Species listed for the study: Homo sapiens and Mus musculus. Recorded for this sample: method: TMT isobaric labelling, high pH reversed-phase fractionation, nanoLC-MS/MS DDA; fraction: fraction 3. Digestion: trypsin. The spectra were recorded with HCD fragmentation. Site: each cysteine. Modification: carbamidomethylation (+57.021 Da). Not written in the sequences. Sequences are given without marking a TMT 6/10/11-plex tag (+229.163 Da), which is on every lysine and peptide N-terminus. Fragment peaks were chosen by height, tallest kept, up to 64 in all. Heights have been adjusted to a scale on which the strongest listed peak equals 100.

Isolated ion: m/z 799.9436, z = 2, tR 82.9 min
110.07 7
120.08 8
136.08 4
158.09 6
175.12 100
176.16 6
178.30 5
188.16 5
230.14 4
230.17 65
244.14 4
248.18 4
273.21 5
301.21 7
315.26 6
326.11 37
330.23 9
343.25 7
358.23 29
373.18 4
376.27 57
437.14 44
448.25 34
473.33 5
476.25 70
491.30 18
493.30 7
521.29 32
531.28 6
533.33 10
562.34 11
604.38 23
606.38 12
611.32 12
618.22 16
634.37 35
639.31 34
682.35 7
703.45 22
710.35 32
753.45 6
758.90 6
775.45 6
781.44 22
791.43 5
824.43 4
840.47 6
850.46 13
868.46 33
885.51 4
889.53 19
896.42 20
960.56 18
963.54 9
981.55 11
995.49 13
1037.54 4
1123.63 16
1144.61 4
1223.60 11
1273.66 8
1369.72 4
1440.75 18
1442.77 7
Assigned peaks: 376.27 (y1), 562.34 (y3), 824.43 (y5), 343.25 (b1), 533.33 (b2), 775.45 (b4), 1037.54 (b6), 1223.60 (b8), 315.26 (a1), 791.43 (p-NH3²⁺), 120.08 (F immonium), 230.17 (whole tag)
Shortlist: {"LW[Trp->Kynurenin]IEFDGEK": "40%"}